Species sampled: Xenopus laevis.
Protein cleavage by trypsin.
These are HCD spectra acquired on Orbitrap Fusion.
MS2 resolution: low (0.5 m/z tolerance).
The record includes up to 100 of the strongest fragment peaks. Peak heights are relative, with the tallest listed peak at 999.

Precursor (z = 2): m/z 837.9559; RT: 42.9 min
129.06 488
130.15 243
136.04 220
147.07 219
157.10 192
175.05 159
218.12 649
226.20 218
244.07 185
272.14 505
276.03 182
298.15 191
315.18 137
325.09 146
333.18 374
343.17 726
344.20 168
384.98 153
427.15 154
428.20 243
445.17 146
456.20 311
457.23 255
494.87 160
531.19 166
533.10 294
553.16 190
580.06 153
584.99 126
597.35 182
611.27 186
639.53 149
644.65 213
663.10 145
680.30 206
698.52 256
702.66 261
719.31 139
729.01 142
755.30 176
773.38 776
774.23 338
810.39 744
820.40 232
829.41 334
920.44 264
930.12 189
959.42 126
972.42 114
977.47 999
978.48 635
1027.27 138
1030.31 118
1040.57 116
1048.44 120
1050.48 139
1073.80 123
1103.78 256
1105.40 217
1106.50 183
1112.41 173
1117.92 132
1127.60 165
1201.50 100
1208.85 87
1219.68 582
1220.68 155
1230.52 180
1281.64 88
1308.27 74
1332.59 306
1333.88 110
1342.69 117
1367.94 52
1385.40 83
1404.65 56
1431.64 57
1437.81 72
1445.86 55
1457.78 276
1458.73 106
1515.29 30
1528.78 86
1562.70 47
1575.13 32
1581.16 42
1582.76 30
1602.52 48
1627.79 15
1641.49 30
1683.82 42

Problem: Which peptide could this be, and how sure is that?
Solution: TGLAINKPAEFTVDAK (prob. 99%)

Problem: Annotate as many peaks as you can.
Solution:
y9	977.47
b4	343.17
y2	218.12
y9+i	978.48
y11	1219.68
b3	272.14
y1-18	129.06
y3	333.18
p-18^2	829.41
b5	456.20
y12	1332.59
b14	1457.78
b7	698.52
a5	428.20
y1	147.07
y6	680.30
b6-17 or y10^2	553.16
a3	244.07
y11+i	1220.68
b4-18	325.09
a4 or y3-18	315.18
y9-18	959.42
b13	1342.69
b14+i	1458.73
b15	1528.78

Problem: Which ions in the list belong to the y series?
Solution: y1, y2, y3, y6, y9, y11 and y12.

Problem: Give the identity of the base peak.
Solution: At m/z 977.47 the ion is y9, which denotes the last 9 residues (PAEFTVDAK), charge 1+.